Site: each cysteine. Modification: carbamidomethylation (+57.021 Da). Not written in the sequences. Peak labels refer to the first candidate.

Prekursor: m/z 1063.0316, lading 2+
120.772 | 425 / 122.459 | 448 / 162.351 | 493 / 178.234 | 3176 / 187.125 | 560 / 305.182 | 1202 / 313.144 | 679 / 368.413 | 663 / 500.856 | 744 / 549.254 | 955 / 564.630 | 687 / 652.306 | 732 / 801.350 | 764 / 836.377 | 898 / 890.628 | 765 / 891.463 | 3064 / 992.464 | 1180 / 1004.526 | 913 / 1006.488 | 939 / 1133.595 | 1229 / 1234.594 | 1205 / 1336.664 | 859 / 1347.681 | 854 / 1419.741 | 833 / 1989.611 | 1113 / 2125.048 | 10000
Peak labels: 305.182 y3, 549.254 y5, 836.377 y7, 992.464 y9, 1234.594 y11, 1347.681 y12, 1006.488 y19^2+, 891.463 b9, 1133.595 b11, 2125.048 precursor
Match: ISAGPQSHILEGVTWDEASK
Probability correct: 0.90
Modified residues: none
Share of listed intensity explained: 61%
Bond coverage: 7 of 19

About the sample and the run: Species in the dataset: Spodoptera frugiperda and Trichoplusia ni. Sample conditions: strain: High Five; material: cells; extract: tryptic peptides, high pH reversed-phase prefractionated; method: MaxQuant Andromeda peak list, HCD FTMS. Proteins were proteolysed with trypsin. Charge deconvolution was applied to those fragments whose charge was readable.